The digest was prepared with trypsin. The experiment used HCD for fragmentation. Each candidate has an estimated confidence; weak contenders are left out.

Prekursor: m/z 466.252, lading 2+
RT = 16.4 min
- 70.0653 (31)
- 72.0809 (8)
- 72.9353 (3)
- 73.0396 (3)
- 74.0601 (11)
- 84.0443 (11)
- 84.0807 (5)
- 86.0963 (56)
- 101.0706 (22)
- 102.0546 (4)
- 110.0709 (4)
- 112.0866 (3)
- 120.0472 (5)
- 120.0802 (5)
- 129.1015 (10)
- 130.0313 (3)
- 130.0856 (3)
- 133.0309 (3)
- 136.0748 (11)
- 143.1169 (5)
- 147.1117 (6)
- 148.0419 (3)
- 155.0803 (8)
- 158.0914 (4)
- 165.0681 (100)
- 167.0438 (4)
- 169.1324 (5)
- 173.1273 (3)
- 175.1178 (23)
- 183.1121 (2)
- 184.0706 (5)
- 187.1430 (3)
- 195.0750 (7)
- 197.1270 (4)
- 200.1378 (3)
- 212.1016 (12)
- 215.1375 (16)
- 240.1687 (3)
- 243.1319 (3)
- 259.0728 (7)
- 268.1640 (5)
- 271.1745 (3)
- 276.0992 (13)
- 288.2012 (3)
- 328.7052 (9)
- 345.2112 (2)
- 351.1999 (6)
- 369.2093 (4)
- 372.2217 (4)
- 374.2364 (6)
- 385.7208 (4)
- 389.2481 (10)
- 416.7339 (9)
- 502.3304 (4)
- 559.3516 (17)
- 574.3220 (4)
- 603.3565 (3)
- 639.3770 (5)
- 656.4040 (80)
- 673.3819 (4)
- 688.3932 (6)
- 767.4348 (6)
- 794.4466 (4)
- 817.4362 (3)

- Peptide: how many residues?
  It contains 8 residues.

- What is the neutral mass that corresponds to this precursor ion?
  Mass (neutral) 930.489 Da, computed as (m/z − 1.00728) × 2.

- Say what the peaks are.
  70.07: P immonium; 74.06: T immonium; 84.04: Q-NH3 immonium; 86.10: L/I immonium; 101.07: Q immonium; 112.09: R-NH3 immonium; 120.05: a1; 155.08: internal-PG; 158.09: y1-NH3; 175.12: y1; 187.14: internal-IT-CO; 197.13: internal-IT-H2O; 212.10: b2-CH4SO; 215.14: internal-IT; 259.07: b2-NH3; 268.16: internal-PGI; 271.17: y2-NH3; 276.10: b2; 288.20: y2; 328.71: y6++; 369.21: internal-PGIT; 372.22: y3-NH3; 389.25: y3; 502.33: y4; 559.35: y5; 639.38: y6-NH3; 656.40: y6; 767.43: y7-NH3

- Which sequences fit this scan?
  M[Oxidation]QPGITLR - 90%

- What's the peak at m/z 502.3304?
  The peak at m/z 502.3304 comes from y4, that is, the last 4 residues (ITLR), charge 1+.